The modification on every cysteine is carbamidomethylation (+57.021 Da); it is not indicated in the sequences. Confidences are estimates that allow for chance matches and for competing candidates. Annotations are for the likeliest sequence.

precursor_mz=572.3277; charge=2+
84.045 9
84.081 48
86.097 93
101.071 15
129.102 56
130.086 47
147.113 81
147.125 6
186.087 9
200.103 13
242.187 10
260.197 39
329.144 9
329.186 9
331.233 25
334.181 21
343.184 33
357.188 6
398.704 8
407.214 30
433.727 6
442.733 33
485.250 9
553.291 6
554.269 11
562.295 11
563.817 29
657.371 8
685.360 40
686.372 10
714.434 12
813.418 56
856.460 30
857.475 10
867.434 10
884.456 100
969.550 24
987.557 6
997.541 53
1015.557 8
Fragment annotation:
84.045 → immonium E-H2O
84.081 → immonium K-NH3
86.097 → immonium L/I
101.071 → immonium Q
129.102 → y1-H2O
130.086 → y1-NH3
147.113 → y1
200.103 → int. QA
242.187 → y2-H2O
260.197 → y2
329.144 → int. AEQ
331.233 → y3
334.181 → b6-H2O++
343.184 → b6++
357.188 → b3
398.704 → b7-NH3++
407.214 → b7++
433.727 → b8-H2O++
442.733 → b8++
485.250 → b4
554.269 → b5-H2O
563.817 → precursor-NH3++
657.371 → a6
685.360 → b6
813.418 → b7
856.460 → a8
867.434 → b8-NH3
884.456 → b8
969.550 → a9
997.541 → b9
Best candidate: RAEQSLQALK (very strong)
Modified residues: none | Calculated mass: 1142.6408 Da | Precursor error: +0.1 ppm | Explained intensity: 92% | Bond coverage: 6 of 9 | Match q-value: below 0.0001 | Organism: Bacillus atrophaeus | Residues whose order the peaks leave open: R1-E3, S5-L6

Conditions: Sample source (organism): Bacillus atrophaeus ATCC 9372. Sample details: strain: ATCC 9372; material: spores; extract: SDS-PAGE single band, trypsin digest. Protein digestion was performed with trypsin. Instrument for these spectra: Q Exactive HF.